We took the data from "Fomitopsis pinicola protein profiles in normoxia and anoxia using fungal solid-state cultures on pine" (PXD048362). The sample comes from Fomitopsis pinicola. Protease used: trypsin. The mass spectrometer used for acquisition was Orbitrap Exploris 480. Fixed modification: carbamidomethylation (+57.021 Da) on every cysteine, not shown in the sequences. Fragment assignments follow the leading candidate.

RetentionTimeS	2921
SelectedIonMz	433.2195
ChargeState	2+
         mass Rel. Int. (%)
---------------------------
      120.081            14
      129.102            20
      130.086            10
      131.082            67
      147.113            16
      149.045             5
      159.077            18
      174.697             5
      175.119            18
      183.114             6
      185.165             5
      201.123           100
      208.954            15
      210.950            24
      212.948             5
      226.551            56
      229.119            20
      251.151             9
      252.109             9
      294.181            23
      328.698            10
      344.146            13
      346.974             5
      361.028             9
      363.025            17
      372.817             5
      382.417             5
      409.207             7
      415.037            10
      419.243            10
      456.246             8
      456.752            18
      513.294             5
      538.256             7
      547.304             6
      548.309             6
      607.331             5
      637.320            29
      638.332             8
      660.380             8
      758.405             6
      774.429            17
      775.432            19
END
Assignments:
ion	m/z
imm F	120.081
y1-18	129.102
y1-17	130.086
y1	147.113
a2	201.123
b2	229.119
y2	294.181
int VED	344.146
y3	409.207
y4	538.256
y5	637.320
Likeliest peptide: DIVEDFK
ID confidence: uncertain
Alternatives: DLVEDFK, uncertain
The I/L forms fit the peaks equally well.
Neutral mass: 864.424 Da